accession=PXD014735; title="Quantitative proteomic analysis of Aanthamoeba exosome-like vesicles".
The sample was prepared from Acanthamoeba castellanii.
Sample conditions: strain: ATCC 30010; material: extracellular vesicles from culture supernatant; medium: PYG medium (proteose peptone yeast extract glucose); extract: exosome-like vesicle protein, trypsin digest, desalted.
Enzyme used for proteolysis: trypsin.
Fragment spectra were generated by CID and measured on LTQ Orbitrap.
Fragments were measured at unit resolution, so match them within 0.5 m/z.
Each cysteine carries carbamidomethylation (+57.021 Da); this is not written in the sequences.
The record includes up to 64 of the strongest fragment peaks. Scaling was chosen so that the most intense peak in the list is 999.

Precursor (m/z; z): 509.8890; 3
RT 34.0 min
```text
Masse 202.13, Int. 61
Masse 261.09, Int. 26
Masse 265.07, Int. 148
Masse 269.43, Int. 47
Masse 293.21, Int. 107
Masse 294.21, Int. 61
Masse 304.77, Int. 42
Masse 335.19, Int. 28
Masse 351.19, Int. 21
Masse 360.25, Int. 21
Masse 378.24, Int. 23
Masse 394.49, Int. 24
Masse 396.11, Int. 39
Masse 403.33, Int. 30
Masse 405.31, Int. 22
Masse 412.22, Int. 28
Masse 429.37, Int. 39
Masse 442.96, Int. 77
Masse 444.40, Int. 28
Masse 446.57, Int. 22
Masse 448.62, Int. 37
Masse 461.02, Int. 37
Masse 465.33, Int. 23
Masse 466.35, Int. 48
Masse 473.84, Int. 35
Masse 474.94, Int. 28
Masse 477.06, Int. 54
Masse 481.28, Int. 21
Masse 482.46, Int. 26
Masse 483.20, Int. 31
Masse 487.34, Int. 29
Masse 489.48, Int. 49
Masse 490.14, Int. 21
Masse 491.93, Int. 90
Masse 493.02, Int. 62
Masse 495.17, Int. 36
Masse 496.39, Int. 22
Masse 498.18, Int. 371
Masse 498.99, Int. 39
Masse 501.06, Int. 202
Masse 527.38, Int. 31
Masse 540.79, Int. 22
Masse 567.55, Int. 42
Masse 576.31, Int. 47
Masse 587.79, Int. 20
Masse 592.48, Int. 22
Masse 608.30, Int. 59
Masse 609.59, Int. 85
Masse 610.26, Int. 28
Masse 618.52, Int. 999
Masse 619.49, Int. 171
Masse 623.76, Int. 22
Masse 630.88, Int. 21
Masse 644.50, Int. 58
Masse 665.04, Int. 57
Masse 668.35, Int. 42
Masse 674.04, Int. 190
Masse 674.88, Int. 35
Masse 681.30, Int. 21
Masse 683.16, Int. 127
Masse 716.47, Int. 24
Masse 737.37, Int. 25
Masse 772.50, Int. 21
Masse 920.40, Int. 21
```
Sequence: YETLHFEACSDR
P(correct): 99%
Elemental formula: C65H94N18O23S
Mass error: -0.5 ppm
Matched intensity: 42%
Bond coverage: 5 of 11
Source protein: Zinc finger protein (ACA1_066080, L8GXW3)
Protein positions: 151-162
Organism: Acanthamoeba castellanii
Order not fixed by the main ion series: T3-H5, A8-R12
Annotation: a2 at 265.07; b2 at 293.21; y5 at 608.30; y10-H2O 2+ at 609.59; y10 2+ at 618.52; b5 at 644.50; y11-H2O 2+ at 674.04; y11 2+ at 683.16; y6 at 737.37; b7 at 920.40